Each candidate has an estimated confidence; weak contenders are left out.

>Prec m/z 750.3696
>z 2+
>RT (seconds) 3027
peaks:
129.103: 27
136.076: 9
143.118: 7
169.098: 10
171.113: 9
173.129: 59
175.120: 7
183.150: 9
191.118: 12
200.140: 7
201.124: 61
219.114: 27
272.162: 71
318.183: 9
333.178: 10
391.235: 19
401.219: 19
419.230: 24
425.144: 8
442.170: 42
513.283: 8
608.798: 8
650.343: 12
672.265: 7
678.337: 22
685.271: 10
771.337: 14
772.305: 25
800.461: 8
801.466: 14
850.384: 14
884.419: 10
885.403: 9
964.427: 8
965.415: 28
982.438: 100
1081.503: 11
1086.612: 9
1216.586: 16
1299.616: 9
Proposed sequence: TVAFVPISGWHGDN
ID confidence: very strong
Bonds covered: 7 of 13; Measured neutral mass: 1498.725 Da; Peptide ends: one end was not made by the enzyme; Residues whose order the peaks leave open: T1-V2, P6-I7, G9-W10, H11-N14
Fragment annotation:
* 982.438 = y9
* 272.162 = b3
* 201.124 = b2
* 173.129 = a2
* 442.170 = y4
* 965.415 = y9-17
* 219.114 = int(AF)
* 772.305 = y7
* 419.230 = b4
* 678.337 = int(PISGWH)
* 391.235 = a4
* 401.219 = b4-18
* 191.118 = int(AF-28)
* 1081.503 = y10
* 685.271 = y6
* 1299.616 = y12
* 318.183 = int(VAF)
* 171.113 = int(VA)
* 964.427 = y9-18
* 425.144 = y4-17
* 143.118 = int(VA-28)

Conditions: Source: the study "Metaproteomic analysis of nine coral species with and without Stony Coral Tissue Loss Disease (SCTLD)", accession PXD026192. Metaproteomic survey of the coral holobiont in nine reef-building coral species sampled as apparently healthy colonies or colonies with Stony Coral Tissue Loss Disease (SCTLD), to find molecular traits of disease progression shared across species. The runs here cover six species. Sample details: organism: Pseudodiploria strigosa; material: coral nubbin (tissue with skeleton). Cleavage enzyme: trypsin. Acquisition instrument: Orbitrap Fusion Lumos.